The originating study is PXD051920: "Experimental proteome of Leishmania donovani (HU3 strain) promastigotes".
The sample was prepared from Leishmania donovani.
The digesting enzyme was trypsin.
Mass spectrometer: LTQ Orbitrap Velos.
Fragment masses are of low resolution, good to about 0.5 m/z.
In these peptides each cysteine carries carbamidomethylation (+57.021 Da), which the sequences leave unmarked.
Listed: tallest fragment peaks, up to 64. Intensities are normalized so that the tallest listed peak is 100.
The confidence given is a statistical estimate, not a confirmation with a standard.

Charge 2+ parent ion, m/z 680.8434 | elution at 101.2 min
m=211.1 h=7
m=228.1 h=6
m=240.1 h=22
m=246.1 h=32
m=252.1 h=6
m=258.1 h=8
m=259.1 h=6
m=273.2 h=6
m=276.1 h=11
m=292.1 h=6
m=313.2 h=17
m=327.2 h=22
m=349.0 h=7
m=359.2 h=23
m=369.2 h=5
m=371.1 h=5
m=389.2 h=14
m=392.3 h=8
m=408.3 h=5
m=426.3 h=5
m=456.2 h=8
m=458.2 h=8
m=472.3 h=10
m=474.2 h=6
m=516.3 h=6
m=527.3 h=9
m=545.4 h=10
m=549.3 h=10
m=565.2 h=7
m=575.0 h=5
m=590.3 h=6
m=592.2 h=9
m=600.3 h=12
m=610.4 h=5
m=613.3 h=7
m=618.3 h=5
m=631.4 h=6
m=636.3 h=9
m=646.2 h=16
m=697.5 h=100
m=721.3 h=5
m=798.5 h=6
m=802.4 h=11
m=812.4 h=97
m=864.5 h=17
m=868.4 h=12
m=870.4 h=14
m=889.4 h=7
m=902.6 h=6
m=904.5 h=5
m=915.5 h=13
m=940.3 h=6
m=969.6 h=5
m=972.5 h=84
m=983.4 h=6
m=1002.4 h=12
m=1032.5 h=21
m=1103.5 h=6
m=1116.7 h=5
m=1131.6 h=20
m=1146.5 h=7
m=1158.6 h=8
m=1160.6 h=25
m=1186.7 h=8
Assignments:
228.1	y2-H2O
240.1	b3-H2O
246.1	y2
258.1	b3
359.2	y3
371.1	b4-H2O
389.2	b4
472.3	y4
549.3	b5
600.3	y5
631.4	y11++
646.2	b6-H2O
697.5	y6
812.4	y7
889.4	b8
972.5	y8
1002.4	b9
1103.5	y9
1158.6	a11
1160.6	y10
Peptide: VTGMCDPQLLAR
How sure: confident
Formula: C56H97N17O18S2; Mass error: +6.1 ppm; Intensity explained: 57%; Backbone bonds with an ion: 10 of 11; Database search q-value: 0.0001; Precursor neutral mass: 1359.672 Da